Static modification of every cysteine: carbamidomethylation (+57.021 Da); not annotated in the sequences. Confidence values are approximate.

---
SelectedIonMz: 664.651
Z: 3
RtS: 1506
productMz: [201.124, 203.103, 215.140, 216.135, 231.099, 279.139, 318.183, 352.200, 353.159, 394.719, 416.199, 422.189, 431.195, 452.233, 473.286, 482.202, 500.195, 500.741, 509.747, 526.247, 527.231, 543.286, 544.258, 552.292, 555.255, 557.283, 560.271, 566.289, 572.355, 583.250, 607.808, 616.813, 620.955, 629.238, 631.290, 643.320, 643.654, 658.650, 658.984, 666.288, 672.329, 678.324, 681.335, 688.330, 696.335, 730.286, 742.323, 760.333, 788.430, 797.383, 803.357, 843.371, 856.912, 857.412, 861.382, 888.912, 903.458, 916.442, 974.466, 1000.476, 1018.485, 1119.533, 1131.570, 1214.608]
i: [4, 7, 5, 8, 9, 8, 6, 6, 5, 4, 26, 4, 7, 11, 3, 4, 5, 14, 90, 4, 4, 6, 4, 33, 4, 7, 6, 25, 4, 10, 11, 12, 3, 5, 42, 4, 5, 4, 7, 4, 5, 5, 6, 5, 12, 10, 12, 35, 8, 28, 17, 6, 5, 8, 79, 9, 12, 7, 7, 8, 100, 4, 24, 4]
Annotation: y2 (279.139), y3 (416.199), y4 (544.258), y5 (631.290), y6 (760.333), y7 (861.382), y7(2+) (431.195), y8 (974.466), y15(2+) (888.912), b2 (216.135), b4 (473.286), b5 (572.355), b7 (788.430), b7(2+) (394.719), b8 (903.458), b8(2+) (452.233), b9 (1018.485), b9(2+) (509.747), b10 (1131.570), b10(2+) (566.289), b11(2+) (616.813), b12(2+) (681.335), b15(2+) (857.412), y2-CH4SO (215.140), y3-CH4SO (352.200), y4-H2O (526.247), y4-NH3 (527.231), y6-CH4SO (696.335), y6-H2O (742.323), y7-CH4SO (797.383), y7-H2O (843.371), y7-H2O(2+) (422.189), y15-CH4SO(2+) (856.912), b9-H2O (1000.476), b9-H2O(2+) (500.741), b10-H2O(2+) (557.283), b11-H2O (1214.608), b11-H2O(2+) (607.808), b12-H2O(2+) (672.329), p-CH4SO(3+) (643.320), p-H2O(3+) (658.650), p-NH3(3+) (658.984), internal TE-CO (203.103), internal TE (231.099), internal SQH (353.159), internal ESQH (482.202), internal SQHM[Oxidation] (500.195), p-CH4SO(3+) isotope (643.654)
Suggested sequence: SKTRVSEDN[Deamidated]ITESQHM[Oxidation]L, 99%
Modified residues: deamidation on N9 and oxidation on M16; Molecular formula: C80H134N24O33S; Calculated monoisotopic mass: 1990.9266 Da; Intensity explained: 85%; Organism: Homo sapiens; Residues the ladder does not order: S1-K2, T3-R4, S6-E7, M16-L17

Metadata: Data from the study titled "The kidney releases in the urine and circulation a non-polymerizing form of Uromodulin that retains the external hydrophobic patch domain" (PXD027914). The sample analysed here came from Homo sapiens. Experimental condition: method: Orbitrap Fusion Lumos, chymotrypsin digest, EThcD. Proteins were subjected to digestion with chymotrypsin. Ion dissociation was performed by HCD.